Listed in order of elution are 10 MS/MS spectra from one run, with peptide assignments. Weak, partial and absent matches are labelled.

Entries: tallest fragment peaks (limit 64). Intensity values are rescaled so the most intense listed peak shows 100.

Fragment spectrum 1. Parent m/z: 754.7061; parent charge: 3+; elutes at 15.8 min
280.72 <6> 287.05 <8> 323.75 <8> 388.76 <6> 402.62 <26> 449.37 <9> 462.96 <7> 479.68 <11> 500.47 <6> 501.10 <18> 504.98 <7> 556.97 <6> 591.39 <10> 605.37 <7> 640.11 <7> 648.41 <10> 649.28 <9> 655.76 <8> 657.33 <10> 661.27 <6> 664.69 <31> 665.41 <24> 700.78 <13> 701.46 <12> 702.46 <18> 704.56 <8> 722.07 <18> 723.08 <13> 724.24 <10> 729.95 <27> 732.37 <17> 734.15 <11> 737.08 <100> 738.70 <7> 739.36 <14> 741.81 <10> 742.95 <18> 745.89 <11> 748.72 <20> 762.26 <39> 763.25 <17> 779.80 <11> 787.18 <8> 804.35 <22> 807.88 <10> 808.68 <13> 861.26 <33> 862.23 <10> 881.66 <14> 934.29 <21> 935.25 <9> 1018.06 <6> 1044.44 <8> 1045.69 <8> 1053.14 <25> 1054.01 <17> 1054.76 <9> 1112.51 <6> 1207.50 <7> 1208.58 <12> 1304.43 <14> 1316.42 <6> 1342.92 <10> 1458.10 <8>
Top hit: [+229.1629]-RDSSEGPPGSEGDGGGQSK[+229.1629], high
Modifications: a TMT 6/10/11-plex tag on the N-terminus and a TMT 6/10/11-plex tag on K19; Intensity explained: 42%; Bond coverage: 9 of 18
Peak assignments:
  762.26 y6+
  934.29 y8+
  1207.50 y11+
  1304.43 y12+
  701.46 y13++
  729.95 y14++
  881.66 y17++
  501.10 b2+
  804.35 b5+
  402.62 b5++
  861.26 b6+
  479.68 b7++
  1112.51 b9+
  556.97 b9++
  664.69 b11++
  807.88 b15++
  787.18 b5-NH3+
  655.76 b11-H2O++
  741.81 b13-H2O++
  748.72 p-H2O+++
  763.25 y6+ isotope
  862.23 b6+ isotope
  935.25 y8+ isotope

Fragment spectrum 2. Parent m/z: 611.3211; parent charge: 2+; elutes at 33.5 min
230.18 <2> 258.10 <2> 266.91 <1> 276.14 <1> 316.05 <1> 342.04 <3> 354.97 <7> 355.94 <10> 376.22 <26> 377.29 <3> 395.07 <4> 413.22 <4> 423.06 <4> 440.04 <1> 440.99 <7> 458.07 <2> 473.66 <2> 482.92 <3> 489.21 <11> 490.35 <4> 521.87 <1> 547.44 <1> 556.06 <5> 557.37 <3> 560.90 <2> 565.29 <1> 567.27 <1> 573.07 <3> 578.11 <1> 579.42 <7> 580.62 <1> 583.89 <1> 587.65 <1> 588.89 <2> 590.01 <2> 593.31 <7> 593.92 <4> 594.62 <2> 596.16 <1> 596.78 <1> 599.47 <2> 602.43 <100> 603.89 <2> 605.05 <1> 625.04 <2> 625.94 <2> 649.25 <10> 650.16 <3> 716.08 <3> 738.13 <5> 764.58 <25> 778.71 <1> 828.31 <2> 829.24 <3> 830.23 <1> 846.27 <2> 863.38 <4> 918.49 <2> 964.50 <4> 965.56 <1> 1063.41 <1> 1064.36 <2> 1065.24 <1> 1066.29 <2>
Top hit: QETVDC[+57.0215]LK[+229.1629], high
Modifications: carbamidomethylation on C6 and a TMT 6/10/11-plex tag on K8; Intensity explained: 69%; Bond coverage: 6 of 7
Peak assignments:
  376.22 y1+
  489.21 y2+
  649.25 y3+
  764.58 y4+
  863.38 y5+
  964.50 y6+
  482.92 y6++
  573.07 b5+
  846.27 b7+
  342.04 b3-NH3+
  440.99 b4-NH3+
  556.06 b5-NH3+
  716.08 b6-NH3+
  828.31 b7-H2O+
  829.24 b7-NH3+
  230.18 a2+
  602.43 p-H2O++
  377.29 y1+ isotope
  490.35 y2+ isotope
  650.16 y3+ isotope
  830.23 b7-NH3+ isotope
  965.56 y6+ isotope

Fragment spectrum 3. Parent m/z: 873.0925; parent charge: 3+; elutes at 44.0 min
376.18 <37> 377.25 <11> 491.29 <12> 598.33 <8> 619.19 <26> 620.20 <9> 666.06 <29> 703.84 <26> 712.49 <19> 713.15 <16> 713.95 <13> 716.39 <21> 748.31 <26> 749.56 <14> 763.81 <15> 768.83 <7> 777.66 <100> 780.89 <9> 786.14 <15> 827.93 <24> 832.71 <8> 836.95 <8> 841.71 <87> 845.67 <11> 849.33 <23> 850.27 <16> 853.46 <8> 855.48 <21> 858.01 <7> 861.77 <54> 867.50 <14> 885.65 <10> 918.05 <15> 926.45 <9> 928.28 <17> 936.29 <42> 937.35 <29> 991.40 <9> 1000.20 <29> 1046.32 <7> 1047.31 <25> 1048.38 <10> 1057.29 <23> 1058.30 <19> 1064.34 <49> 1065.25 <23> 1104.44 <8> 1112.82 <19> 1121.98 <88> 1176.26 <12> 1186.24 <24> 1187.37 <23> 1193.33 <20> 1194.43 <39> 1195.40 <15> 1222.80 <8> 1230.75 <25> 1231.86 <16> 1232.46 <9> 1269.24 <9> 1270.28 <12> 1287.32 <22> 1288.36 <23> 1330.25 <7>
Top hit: [+229.1629]-PSALNSEEETHEQSTEQDK[+229.1629], high
Modifications: a TMT 6/10/11-plex tag on the N-terminus and a TMT 6/10/11-plex tag on K19; Intensity explained: 66%; Bond coverage: 13 of 18
Peak assignments:
  376.18 y1+
  491.29 y2+
  619.19 y3+
  748.31 y4+
  849.33 y5+
  936.29 y6+
  1064.34 y7+
  1193.33 y8+
  1330.25 y9+
  666.06 y9++
  716.39 y10++
  780.89 y11++
  845.67 y12++
  598.33 b4+
  928.28 b7+
  1057.29 b8+
  1186.24 b9+
  1287.32 b10+
  713.15 b11++
  777.66 b12++
  841.71 b13++
  1000.20 b16++
  1121.98 b18++
  1046.32 y7-H2O+
  1047.31 y7-NH3+
  703.84 b11-H2O++
  926.45 b15-H2O++
  377.25 y1+ isotope
  620.20 y3+ isotope
  850.27 y5+ isotope
  937.35 y6+ isotope
  1048.38 y7-NH3+ isotope
  1058.30 b8+ isotope
  1065.25 y7+ isotope

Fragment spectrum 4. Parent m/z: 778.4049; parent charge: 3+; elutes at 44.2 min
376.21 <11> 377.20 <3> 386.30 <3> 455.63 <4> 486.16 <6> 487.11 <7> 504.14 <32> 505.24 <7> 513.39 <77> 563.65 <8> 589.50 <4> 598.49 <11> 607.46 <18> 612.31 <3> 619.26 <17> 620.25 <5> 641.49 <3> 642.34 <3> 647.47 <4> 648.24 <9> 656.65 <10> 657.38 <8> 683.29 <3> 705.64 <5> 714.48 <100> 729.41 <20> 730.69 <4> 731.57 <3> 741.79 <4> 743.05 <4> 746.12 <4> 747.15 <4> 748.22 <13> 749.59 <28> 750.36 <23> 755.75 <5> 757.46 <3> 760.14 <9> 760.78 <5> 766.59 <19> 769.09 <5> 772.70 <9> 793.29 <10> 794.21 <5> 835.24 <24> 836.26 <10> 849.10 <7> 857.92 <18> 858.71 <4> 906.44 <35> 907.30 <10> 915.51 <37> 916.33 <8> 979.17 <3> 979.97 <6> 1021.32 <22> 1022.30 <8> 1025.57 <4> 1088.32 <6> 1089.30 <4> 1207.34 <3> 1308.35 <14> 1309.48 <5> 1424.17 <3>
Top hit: [+229.1629]-RPEAVQN[+0.9840]TSVDASEDQK[+229.1629], fairly high
Modifications: a TMT 6/10/11-plex tag on the N-terminus, deamidation on N7 and a TMT 6/10/11-plex tag on K17; Intensity explained: 71%; Bond coverage: 13 of 16
Peak assignments:
  376.21 y1+
  504.14 y2+
  619.26 y3+
  748.22 y4+
  835.24 y5+
  1021.32 y7+
  1207.34 y9+
  1308.35 y10+
  612.31 b3+
  683.29 b4+
  455.63 b6++
  513.39 b7++
  563.65 b8++
  607.46 b9++
  656.65 b10++
  714.48 b11++
  749.59 b12++
  793.29 b13++
  857.92 b14++
  915.51 b15++
  486.16 y2-H2O+
  487.11 y2-NH3+
  648.24 b10-NH3++ or b10-H2O++
  906.44 y6+ or b15-H2O++
  377.20 y1+ isotope
  505.24 y2+ isotope
  620.25 y3+ isotope
  836.26 y5+ isotope
  1022.30 y7+ isotope
  1309.48 y10+ isotope

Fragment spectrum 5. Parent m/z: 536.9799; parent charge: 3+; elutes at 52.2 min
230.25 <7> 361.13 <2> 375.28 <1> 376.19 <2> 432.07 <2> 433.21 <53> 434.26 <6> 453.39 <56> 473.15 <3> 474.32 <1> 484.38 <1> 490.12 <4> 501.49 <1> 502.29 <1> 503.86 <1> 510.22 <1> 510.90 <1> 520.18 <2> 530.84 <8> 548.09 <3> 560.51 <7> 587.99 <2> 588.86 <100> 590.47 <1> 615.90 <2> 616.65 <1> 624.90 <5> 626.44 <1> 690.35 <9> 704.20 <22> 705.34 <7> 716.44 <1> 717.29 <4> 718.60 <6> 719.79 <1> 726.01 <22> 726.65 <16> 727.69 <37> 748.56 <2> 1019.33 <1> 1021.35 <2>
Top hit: [+229.1629]-MEVDK[+229.1629]N[+0.9840]GK[+229.1629], fairly high
Modifications: a TMT 6/10/11-plex tag on the N-terminus, a TMT 6/10/11-plex tag on K5, deamidation on N6 and a TMT 6/10/11-plex tag on K8; Intensity explained: 68%; Bond coverage: 5 of 7
Peak assignments:
  433.21 y2+
  548.09 y3+
  453.39 y4++
  560.51 y6++
  624.90 y7++
  361.13 b1+
  490.12 b2+
  704.20 b4+
  588.86 b6++
  473.15 b2-NH3+
  530.84 p-H2O+++
  434.26 y2+ isotope
  474.32 b2-NH3+ isotope
  705.34 b4+ isotope

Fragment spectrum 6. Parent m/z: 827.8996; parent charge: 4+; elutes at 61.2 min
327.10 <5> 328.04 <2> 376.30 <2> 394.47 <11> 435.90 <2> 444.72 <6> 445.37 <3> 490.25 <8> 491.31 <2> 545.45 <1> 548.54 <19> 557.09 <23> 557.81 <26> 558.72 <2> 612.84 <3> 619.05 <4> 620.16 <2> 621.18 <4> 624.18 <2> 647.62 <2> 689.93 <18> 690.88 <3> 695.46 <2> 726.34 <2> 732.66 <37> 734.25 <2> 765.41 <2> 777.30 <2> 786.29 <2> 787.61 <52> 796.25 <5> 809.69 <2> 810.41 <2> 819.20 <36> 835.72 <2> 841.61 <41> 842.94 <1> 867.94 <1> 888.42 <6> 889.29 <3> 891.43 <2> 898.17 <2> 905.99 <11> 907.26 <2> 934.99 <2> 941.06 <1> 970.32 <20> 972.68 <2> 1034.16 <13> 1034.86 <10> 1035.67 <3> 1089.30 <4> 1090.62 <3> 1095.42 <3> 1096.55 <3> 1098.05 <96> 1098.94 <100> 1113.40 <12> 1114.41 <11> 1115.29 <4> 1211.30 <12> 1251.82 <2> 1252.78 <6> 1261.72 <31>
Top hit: [+229.1629]-MQVDQEEPHTEEQQQQPQ[+0.9840]TPAENK[+229.1629], low; [+229.1629]-MQVDQEEPHTEEQQ[+0.9840]QQPQTPAENK[+229.1629], very low; [+229.1629]-MQVDQEEPHTEEQQQ[+0.9840]QPQTPAENK[+229.1629], very low; [+229.1629]-MQVDQEEPHTEEQ[+0.9840]QQQPQTPAENK[+229.1629], very low
Too few site-determining ions to place the modification firmly.
Peak assignments (first sequence):
  376.30 y1+
  490.25 y2+
  787.61 y5+
  394.47 y5++
  888.42 y6+
  444.72 y6++
  557.81 y8++
  777.30 b11++
  841.61 b12++
  905.99 b13++
  970.32 b14++
  1034.16 b15++
  1098.05 b16++
  1211.30 b18++
  1261.72 b19++
  491.31 y2+ isotope
  889.29 y6+ isotope

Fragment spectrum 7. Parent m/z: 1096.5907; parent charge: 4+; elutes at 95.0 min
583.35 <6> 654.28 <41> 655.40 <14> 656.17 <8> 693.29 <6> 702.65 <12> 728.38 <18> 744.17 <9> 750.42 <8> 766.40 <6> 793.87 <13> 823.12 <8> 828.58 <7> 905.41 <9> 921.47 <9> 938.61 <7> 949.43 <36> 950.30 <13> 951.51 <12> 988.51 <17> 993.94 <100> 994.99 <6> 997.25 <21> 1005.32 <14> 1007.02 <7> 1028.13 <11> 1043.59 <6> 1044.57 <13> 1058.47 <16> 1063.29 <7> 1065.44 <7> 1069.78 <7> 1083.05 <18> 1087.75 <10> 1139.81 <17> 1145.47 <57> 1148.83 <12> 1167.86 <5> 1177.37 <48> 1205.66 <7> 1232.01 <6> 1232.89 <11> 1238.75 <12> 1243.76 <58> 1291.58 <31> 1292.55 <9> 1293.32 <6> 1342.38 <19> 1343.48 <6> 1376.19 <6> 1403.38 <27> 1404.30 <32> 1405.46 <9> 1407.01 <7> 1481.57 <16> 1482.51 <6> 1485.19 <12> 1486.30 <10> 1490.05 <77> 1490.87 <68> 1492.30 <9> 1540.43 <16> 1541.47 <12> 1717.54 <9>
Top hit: [+229.1629]-QPQAPPTPQQTPATQTQGLPTQAQATPQHQQQHLLK[+229.1629] as its M+1 isotope, medium
Peak assignments:
  793.87 y11++
  1043.59 y16++
  1177.37 y19++
  1291.58 y21++
  1490.05 y25++
  993.94 y25+++
  1717.54 y29++
  1145.47 y29+++
  1243.76 y32+++
  1342.38 y35+++
  583.35 b3+
  654.28 b4+
  949.43 b7+
  1232.01 y20-H2O++
  921.47 a7+
  1148.83 y18++ or b20++
  655.40 b4+ isotope
  950.30 b7+ isotope

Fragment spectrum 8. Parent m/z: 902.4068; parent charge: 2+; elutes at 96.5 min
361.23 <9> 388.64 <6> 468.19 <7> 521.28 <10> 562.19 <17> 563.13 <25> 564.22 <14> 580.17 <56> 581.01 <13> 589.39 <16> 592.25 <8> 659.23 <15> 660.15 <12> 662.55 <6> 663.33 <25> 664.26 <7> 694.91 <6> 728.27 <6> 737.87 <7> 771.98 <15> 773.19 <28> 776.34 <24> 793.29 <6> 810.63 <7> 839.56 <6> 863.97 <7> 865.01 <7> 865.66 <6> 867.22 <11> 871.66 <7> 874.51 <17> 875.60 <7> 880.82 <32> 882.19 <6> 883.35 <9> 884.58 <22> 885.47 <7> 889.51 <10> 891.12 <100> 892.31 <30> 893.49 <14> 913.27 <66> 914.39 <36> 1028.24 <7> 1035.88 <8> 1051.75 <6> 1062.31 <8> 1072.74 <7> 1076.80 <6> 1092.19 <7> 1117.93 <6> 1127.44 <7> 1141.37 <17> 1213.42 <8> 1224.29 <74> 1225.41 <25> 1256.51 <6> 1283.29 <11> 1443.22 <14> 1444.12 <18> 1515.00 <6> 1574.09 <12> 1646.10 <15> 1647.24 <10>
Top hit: [+229.1629]-MC[+57.0215]AALN[+0.9840]SMDQYGGR, high
Modifications: a TMT 6/10/11-plex tag on the N-terminus, carbamidomethylation on C2 and deamidation on N6; Intensity explained: 55%; Bond coverage: 7 of 13
Peak assignments:
  580.17 y5+
  913.27 y8+
  1028.24 y9+
  1141.37 y10+
  1283.29 y12+
  361.23 b1+
  521.28 b2+
  592.25 b3+
  663.33 b4+
  776.34 b5+
  891.12 b6+
  1224.29 b9+
  563.13 y5-NH3+
  562.19 y5-H2O+ or y10-H2O++
  581.01 y5+ isotope
  664.26 b4+ isotope
  892.31 b6+ isotope
  914.39 y8+ isotope
  1225.41 b9+ isotope

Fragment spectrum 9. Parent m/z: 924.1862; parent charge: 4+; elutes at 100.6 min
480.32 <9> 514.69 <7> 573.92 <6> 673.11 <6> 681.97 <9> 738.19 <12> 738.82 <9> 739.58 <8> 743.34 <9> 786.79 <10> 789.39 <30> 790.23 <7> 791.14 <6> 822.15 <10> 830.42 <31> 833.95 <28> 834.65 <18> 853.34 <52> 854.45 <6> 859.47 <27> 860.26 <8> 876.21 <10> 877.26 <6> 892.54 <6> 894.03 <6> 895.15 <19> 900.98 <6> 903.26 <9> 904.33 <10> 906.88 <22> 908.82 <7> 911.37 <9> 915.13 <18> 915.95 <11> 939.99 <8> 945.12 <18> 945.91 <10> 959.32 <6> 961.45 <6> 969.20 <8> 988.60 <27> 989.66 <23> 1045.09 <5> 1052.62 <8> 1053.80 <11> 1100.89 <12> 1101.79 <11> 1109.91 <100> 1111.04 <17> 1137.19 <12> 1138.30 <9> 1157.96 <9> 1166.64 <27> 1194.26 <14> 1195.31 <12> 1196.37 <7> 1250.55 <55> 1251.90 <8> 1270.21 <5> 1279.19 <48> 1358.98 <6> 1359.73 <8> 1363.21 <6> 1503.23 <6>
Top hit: unassigned

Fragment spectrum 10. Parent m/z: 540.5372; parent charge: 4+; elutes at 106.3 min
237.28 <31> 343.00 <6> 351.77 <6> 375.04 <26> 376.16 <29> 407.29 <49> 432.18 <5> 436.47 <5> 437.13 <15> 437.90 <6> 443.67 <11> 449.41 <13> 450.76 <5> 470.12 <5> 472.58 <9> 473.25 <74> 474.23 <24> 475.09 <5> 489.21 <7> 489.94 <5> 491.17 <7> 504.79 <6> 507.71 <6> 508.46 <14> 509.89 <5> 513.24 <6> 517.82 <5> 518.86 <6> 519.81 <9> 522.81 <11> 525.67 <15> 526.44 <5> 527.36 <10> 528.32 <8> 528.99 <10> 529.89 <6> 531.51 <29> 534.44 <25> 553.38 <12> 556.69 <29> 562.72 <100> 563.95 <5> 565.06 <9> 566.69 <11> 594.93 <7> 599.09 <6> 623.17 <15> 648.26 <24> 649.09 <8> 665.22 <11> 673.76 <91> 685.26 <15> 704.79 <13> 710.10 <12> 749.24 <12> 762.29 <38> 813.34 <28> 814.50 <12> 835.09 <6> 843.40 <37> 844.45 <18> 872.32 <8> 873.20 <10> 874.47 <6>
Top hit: [+229.1629]-YYEQPDNGVLNYPK[+229.1629] as its M+1 isotope, high
Modifications: a TMT 6/10/11-plex tag on the N-terminus and a TMT 6/10/11-plex tag on K14; Intensity explained: 44%; Bond coverage: 7 of 13
Peak assignments:
  376.16 y1+
  473.25 y2+
  237.28 y2++
  432.18 y5++
  673.76 y10++
  685.26 b3+
  813.34 b4+
  407.29 b4++
  648.26 b9++
  704.79 b10++
  762.29 b11++
  843.40 b12++
  474.23 y2+ isotope
  814.50 b4+ isotope

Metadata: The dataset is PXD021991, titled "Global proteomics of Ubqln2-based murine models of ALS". The study covers Homo sapiens and Mus musculus. Digest: trypsin. Dissociation method: CID. Fragment masses are of low resolution, good to about 0.5 m/z.